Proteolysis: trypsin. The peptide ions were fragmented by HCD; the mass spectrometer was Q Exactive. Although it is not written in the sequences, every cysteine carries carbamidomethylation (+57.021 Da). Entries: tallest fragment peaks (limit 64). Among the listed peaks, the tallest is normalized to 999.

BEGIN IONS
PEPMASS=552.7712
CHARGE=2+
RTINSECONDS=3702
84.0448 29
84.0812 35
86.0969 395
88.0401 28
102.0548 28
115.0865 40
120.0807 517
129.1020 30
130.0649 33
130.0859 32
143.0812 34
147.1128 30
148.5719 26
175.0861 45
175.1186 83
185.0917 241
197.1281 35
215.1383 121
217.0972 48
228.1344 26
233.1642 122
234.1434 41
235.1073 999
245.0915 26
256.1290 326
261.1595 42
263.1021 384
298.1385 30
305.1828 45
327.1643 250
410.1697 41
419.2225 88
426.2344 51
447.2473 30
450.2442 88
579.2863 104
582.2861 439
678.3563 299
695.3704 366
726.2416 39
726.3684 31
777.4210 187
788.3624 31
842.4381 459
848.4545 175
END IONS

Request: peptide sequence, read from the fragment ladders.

Charge 2+ and m/z 552.7712 put the neutral mass of the precursor at 1103.528 Da.

The y ions, taken from the C-terminus, build up from water plus a proton (19.018):
y1 147.1128: +128.0950 = K
y2 234.1434: +87.0306 = S
y3 305.1828: +71.0394 = A
y4 419.2225: +114.0397 = N
y5 582.2861: +163.0636 = Y
y6 695.3704: +113.0843 = L/I
y7 842.4381: +147.0677 = F
What remains between the final y ion and the whole peptide (MH+)? 262.10 = possibly D + F, or M + M (order not shown)

b series, N-terminal end first, starting from the mass of a proton (1.007):
b2 263.1021: +262.0948 = possibly D + F, or M + M (order not shown)
b3 410.1697: +147.0676 = F

Combined: [262.0948]FLYNASK. These steps give only the mass of each gap. L stands for leucine or isoleucine, which have the same mass.

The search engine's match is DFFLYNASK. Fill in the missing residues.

262.0948: DF, 262.095 by calculation
Its calculated mass is 1103.529 Da, and the precursor gives 1103.528.

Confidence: confident
Peaks accounted for: 235.1073 a2, 120.0807 immonium F, 842.4381 y7, 582.2861 y5, 86.0969 immonium L/I, 263.1021 b2, 695.3704 y6, 233.1642 FL-CO internal, 419.2225 y4, 305.1828 y3, 261.1595 FL internal, 410.1697 b3, 234.1434 y2, 84.0812 immonium K-NH3, 130.0859 y1-NH3, 129.1020 y1-H2O, 147.1128 y1, 88.0401 a1, 245.0915 b2-H2O